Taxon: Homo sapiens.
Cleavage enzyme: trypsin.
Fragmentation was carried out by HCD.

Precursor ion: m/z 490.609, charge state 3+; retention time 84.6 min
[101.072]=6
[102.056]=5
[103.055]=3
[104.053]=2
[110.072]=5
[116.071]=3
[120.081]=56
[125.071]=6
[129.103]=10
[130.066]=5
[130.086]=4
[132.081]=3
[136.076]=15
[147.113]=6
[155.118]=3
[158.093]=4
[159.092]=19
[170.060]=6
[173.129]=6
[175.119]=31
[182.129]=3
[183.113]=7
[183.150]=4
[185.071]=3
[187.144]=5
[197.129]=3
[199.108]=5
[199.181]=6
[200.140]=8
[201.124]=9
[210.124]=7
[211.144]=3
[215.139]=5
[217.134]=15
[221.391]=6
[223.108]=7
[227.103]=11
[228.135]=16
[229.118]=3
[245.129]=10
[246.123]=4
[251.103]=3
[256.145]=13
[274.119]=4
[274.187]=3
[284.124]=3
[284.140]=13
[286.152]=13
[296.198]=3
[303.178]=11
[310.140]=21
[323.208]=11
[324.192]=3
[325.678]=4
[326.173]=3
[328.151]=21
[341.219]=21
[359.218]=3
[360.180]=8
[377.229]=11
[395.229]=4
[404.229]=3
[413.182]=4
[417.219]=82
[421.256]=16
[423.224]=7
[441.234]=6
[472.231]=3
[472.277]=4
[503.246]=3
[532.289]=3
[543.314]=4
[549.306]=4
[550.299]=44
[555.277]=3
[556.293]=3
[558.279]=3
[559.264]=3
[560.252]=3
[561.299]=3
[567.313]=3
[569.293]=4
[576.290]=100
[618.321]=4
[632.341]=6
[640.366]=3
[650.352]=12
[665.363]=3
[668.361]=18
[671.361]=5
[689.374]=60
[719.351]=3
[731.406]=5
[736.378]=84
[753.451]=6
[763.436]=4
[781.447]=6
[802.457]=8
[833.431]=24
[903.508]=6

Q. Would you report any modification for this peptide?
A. The answer is no.

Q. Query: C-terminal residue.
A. Residue: arginine (R).

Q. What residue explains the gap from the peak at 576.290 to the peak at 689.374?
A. Gap 113.084: leucine or isoleucine (L/I), residue mass 113.084.

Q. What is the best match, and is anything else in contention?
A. QVIPETLLSWQR [99%]

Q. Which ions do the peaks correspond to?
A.
- y4, 576.29
- y5, 689.37
- y1, 175.12
- PET-H2O internal, 310.14
- b3, 341.22
- PET internal, 328.15
- Imm-W, 159.09
- b6, 668.36
- b2, 228.14
- y2-NH3, 286.15
- b6-H2O, 650.35
- b3-H2O, 323.21
- y2, 303.18
- y3(2+), 245.13
- a2, 200.14
- y6, 802.46
- b2-H2O, 210.12
- IPET internal, 441.23
- y7, 903.51
- a1, 101.07
- a7, 753.45
- b7, 781.45
- Imm-E, 102.06
- y5-H2O, 671.36
- b7-H2O, 763.44
- b5-H2O, 549.31
- y1-NH3, 158.09
- b5, 567.31
- b3-NH3, 324.19
- y3-NH3, 472.23
- y4-H2O, 558.28
- y4-NH3, 559.26
- a6, 640.37
Apparently also in the isolation window: FPWEFVR [z=2] - y2 274.19, y3 421.26, y4 550.30, b4 560.25, y5 736.38, y6 833.43